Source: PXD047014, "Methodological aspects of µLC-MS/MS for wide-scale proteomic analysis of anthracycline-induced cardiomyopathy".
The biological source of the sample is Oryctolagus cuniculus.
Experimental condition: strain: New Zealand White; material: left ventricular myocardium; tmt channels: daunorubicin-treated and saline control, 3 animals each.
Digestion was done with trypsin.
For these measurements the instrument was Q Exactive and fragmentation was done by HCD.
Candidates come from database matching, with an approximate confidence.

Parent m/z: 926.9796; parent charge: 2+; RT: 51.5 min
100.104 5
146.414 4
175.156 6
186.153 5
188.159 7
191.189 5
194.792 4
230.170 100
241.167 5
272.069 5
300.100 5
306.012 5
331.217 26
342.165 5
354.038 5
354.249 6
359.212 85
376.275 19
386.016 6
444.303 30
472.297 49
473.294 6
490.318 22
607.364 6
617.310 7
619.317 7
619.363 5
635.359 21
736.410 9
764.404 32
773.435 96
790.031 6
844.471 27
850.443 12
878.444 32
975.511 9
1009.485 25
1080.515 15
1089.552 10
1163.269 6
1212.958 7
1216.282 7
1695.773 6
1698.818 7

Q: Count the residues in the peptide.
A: 12 residues.

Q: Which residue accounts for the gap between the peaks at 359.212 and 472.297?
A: Observed 113.085, residue mass 113.084, matched to leucine or isoleucine (L/I).

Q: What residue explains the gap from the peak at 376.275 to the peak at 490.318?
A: Gap of 114.043 observed, consistent with residue mass 114.043 for asparagine (N).

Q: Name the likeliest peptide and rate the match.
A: (+229.16)-EIYENMAPGENK(+229.16) (prob. 99%)

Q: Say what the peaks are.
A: 376.275 y1 +K(+229.16), 490.318 y2 +N, 619.363 y3 +E, 773.435 y5 +PG, 844.471 y6 +A, 975.511 y7 +M, 1089.552 y8 +N, 359.212 b1 +(+229.16)-E, 472.297 b2 +I, 635.359 b3 +Y, 764.404 b4 +E, 878.444 b5 +N, 1009.485 b6 +M, 1080.515 b7 +A, 473.294 y2-NH3, 331.217 a1, 444.303 a2, 607.364 a3, 736.410 a4, 230.170 tag ion